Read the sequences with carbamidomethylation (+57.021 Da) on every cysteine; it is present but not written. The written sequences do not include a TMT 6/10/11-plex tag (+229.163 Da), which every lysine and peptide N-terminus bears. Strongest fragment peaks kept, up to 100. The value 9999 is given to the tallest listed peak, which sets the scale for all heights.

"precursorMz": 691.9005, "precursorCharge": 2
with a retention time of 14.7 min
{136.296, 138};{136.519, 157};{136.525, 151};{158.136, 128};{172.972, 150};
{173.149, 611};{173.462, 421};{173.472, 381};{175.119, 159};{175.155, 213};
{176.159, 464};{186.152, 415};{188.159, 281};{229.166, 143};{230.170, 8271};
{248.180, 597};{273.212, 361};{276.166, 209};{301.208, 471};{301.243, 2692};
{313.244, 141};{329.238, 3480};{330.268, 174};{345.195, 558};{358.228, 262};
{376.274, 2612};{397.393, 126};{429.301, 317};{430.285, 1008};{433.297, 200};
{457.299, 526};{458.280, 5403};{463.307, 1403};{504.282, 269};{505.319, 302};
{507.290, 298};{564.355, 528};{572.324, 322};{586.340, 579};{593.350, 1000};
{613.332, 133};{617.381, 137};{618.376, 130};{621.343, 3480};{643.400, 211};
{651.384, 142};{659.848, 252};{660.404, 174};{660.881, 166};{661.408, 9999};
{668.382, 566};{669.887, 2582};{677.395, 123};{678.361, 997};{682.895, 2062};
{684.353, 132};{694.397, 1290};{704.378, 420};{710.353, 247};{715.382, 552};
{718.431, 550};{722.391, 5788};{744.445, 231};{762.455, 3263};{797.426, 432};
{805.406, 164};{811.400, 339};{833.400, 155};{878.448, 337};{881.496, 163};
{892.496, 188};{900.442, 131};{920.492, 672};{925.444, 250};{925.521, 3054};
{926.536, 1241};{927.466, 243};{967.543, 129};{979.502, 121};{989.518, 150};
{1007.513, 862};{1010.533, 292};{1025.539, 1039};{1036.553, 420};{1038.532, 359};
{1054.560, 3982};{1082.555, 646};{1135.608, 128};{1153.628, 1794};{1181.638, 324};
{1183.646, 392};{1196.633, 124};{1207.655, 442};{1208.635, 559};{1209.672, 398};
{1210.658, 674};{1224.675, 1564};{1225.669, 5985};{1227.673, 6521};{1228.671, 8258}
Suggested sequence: VEYTPTSK
Estimated probability: 99%
Formula: C57[13C]8H105N11[15N]2O19
Calculated monoisotopic mass: 1381.7859 Da
Intensity explained: 55%
Protein match: Fumarylacetoacetase-like C-terminal domain-containing protein (CTHT_0057330, G0SCI3)
Residues: 280-287
Protein's organism: Chaetomium thermophilum
Residues the ladder does not order: none
Fragment matches:
230.170  intact tag
301.243  a(1)
329.238  b(1)
376.274  y(1)
430.285  a(2)
458.280  b(2)
463.307  y(2)
564.355  y(3)
593.350  a(3)
621.343  b(3)
643.400  y(4)-18
661.408  y(4)
682.895  precursor-18^2
694.397  a(4)
704.378  b(4)-18
722.391  b(4)
744.445  y(5)-18
762.455  y(5)
892.496  a(6)
920.492  b(6)
925.521  y(6)
989.518  b(7)-18
1036.553  y(7)-18
1054.560  y(7)

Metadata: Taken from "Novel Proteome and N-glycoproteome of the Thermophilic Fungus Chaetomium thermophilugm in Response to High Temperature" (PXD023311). Sample species: Thermochaetoides thermophila. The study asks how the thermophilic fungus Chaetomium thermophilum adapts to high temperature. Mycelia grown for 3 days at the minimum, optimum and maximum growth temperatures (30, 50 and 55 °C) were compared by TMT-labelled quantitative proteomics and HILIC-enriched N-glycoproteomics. Experimental condition: strain: CGMCC 3.17990; material: mycelium; medium: CCM medium; time: 3 days growth; temperature: 30, 50 and 55 °C mixed in one TMT set; fraction: 3. The digesting enzyme was trypsin. Instrument: Q Exactive Plus (fragmentation by HCD).